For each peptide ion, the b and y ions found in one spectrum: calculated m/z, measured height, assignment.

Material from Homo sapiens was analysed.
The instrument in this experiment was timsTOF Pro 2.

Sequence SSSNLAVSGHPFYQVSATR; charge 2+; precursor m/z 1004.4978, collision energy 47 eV
434.236 | 100 (y4),
489.230 | 63 (b5),
533.304 | 55 (y5),
661.363 | 37 (y6),
824.426 | 55 (y7),
940.448 | 35 (b10),
1068.547 | 63 (y9)

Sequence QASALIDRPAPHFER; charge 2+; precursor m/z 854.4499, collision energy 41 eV
451.230 | 71 (y3),
471.256 | 69 (b5),
699.367 | 98 (b7),
853.432 | 62 (y7),
855.468 | 100 (b8),
1009.533 | 47 (y8),
1023.558 | 79 (b10),
1120.611 | 40 (b11),
1404.738 | 56 (b13)

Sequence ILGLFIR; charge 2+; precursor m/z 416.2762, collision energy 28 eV
284.197 | 79 (b3),
435.271 | 33 (y3),
548.355 | 34 (y4),
605.377 | 100 (y5),
718.461 | 56 (y6)

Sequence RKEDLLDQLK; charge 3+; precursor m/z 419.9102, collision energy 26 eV
260.197 | 46 (y2),
321.682 | 78 (b5++),
365.229 | 68 (y6++),
388.255 | 38 (y3),
414.246 | 50 (b3),
435.738 | 51 (b7++),
487.264 | 39 (y8++),
499.767 | 83 (b8++),
503.282 | 100 (y4),
529.273 | 55 (b4),
616.366 | 86 (y5),
642.357 | 39 (b5),
729.451 | 35 (y6),
870.468 | 43 (b7),
998.527 | 35 (b8)

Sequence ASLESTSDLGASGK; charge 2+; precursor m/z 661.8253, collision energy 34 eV
291.166 | 80 (y3),
488.235 | 83 (b5),
647.336 | 53 (y7),
734.368 | 57 (y8),
835.416 | 46 (y9),
904.426 | 56 (b9),
922.448 | 85 (y10),
961.447 | 10 (b10),
1051.490 | 100 (y11),
1164.574 | 62 (y12)

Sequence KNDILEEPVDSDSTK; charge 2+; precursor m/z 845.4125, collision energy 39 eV
537.251 | 91 (y5),
584.340 | 45 (b5),
652.278 | 85 (y6),
751.347 | 100 (y7),
842.425 | 57 (b7),
848.400 | 11 (y8),
977.442 | 45 (y9),
1106.485 | 48 (y10),
1153.573 | 53 (b10)

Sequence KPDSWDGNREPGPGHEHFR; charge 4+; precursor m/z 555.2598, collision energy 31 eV
322.187 | 48 (y2),
428.214 | 32 (b4),
440.215 | 65 (y7++),
459.246 | 54 (y3),
517.252 | 60 (y9++),
581.773 | 39 (y10++),
588.289 | 56 (y4),
670.305 | 25 (b12++),
729.320 | 28 (b6),
745.356 | 100 (y13++),
747.342 | 61 (b14++),
782.369 | 39 (y6),
802.869 | 61 (y14++),
879.422 | 41 (y7),
895.909 | 77 (y15++),
939.425 | 60 (y16++),
996.938 | 58 (y17++),
1033.496 | 52 (y9)

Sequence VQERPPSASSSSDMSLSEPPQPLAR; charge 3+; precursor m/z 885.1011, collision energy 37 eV
389.732 | 42 (y7++),
454.253 | 32 (y8++),
456.293 | 28 (y4),
476.746 | 43 (b9++),
513.278 | 28 (b4),
554.311 | 36 (y10++),
597.828 | 22 (y11++),
607.294 | 37 (b12++),
610.331 | 23 (b5),
664.807 | 49 (b13++),
681.404 | 33 (y6),
730.328 | 29 (b14++),
773.844 | 35 (b15++),
778.457 | 100 (y7),
794.416 | 17 (b7),
807.893 | 23 (y15++),
830.386 | 38 (b16++),
865.453 | 20 (b8),
873.902 | 37 (b17++),
907.500 | 37 (y8),
930.444 | 28 (y18++),
938.423 | 37 (b18++),
952.485 | 28 (b9),
986.949 | 38 (b19++),
994.532 | 25 (y9),
1039.517 | 27 (b10),
1099.505 | 22 (b21++),
1107.616 | 26 (y10),
1194.648 | 32 (y11)

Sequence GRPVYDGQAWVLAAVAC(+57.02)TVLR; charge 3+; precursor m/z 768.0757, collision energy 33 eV
288.203 | 50 (y2),
410.251 | 34 (b4),
437.214 | 43 (b8++),
472.733 | 21 (b9++),
488.319 | 27 (y4),
565.773 | 10 (b10++),
573.314 | 26 (b5),
615.307 | 37 (b11++),
648.350 | 37 (y5),
671.849 | 50 (b12++),
679.884 | 40 (y12++),
688.341 | 21 (b6),
707.367 | 3 (b13++),
719.387 | 100 (y6),
742.886 | 48 (b14++),
792.420 | 44 (b15++),
818.455 | 24 (y7),
827.939 | 37 (b16++),
873.421 | 41 (b8),
889.492 | 21 (y8),
944.458 | 31 (b9),
960.530 | 28 (y9),
1073.614 | 25 (y10),
1130.538 | 3 (b10),
1229.606 | 22 (b11)

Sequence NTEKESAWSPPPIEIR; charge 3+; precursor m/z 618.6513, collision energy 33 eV
362.721 | 100 (y6++),
411.248 | 47 (y7++),
517.233 | 53 (b9++),
602.278 | 75 (b5),
614.286 | 33 (b11++),
627.382 | 47 (y5),
689.310 | 16 (b6),
724.435 | 44 (y6),
760.347 | 33 (b7),
821.488 | 36 (y7),
908.520 | 49 (y8),
946.427 | 30 (b8),
1033.458 | 3 (b9)

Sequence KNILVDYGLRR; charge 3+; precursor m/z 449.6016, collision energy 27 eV
332.698 | 53 (y5++),
390.212 | 40 (y6++),
439.746 | 17 (y7++),
496.288 | 47 (y8++),
501.326 | 74 (y4),
552.830 | 45 (y9++),
609.851 | 100 (y10++),
664.389 | 39 (y5),
683.409 | 27 (b6),
878.484 | 32 (y7),
991.568 | 19 (y8)